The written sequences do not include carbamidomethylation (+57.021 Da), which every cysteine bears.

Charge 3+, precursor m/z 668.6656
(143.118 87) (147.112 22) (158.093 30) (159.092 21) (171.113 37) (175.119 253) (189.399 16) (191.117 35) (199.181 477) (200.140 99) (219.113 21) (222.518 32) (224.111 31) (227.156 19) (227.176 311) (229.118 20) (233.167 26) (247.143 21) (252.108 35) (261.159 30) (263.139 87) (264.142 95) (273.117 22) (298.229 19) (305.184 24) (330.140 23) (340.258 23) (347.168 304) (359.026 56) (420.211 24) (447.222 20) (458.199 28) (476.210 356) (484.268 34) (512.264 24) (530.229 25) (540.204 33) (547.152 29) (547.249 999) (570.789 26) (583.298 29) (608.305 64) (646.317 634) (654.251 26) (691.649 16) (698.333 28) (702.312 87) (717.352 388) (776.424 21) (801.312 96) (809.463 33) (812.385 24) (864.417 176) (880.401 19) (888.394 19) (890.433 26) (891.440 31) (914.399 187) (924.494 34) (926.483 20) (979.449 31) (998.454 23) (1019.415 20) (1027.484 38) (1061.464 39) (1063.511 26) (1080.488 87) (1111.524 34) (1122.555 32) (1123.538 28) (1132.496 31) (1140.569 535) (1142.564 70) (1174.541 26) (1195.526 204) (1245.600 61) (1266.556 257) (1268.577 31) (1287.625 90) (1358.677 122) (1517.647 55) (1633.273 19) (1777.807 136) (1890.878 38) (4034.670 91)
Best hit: ILLFNHADTDFAVAEGDR
Confidence: 0.99
Modified residues: none; Elemental formula: C89H134N24O29; Error: +0.1 ppm; Share of listed intensity explained: 77%; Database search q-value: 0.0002; Source protein: Deoxyuridine 5'-triphosphate nucleotidohydrolase (BJF96_g2207, A0A2J8F3H2); Protein positions: 135-152; Taxon: Verticillium dahliae; Neutral mass: 2002.975 Da; Order taken from the database: G16-D17
Marked peaks: y(5)+ 547.249, y(6)+ 646.317, b(10)+ 1140.569, a(2)+ 199.181, y(7)+ 717.352, y(4)+ 476.210, b(2)+ 227.176, y(3)+ 347.168, y(12)+ 1266.556, y(1)+ 175.119, y(11)+ 1195.526, y(8)+ 864.417, y(16)+ 1777.807, b(12)+ 1358.677, b(11)+ 1287.625, internal-AV-CO 143.118, y(13)++ 702.312, y(10)+ 1080.488, y(14)+ 1517.647, y(17)+ 1890.878, internal-AV 171.113, internal-FA-CO 191.117, internal-NH 252.108, b(8)+ 924.494, b(7)+ 809.463, b(10)-H2O+ 1122.555, y(9)+ 979.449, internal-LF 261.159, y(1)-NH3+ 158.093, b(10)-NH3+ 1123.538, y(4)-H2O+ 458.199, b(10)++ 570.789, internal-LF-CO 233.167, y(5)-NH3+ 530.229, internal-LFNH 512.264, b(3)+ 340.258, y(3)-NH3+ 330.140, y(2)-NH3+ 273.117, internal-FA 219.113, y(16)-H2O++ 880.401

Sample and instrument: The sample was sourced from Verticillium dahliae JR2. Sample details: strain: JR2; material: mycelium; medium: potato dextrose medium; time: 72 h growth; extract: GFP-Trap affinity pull-down. Digest: trypsin. Spectra were acquired on Q Exactive HF. These are deconvoluted peaks, so an ion of higher charge, the precursor included, can appear at its 1+ m/z.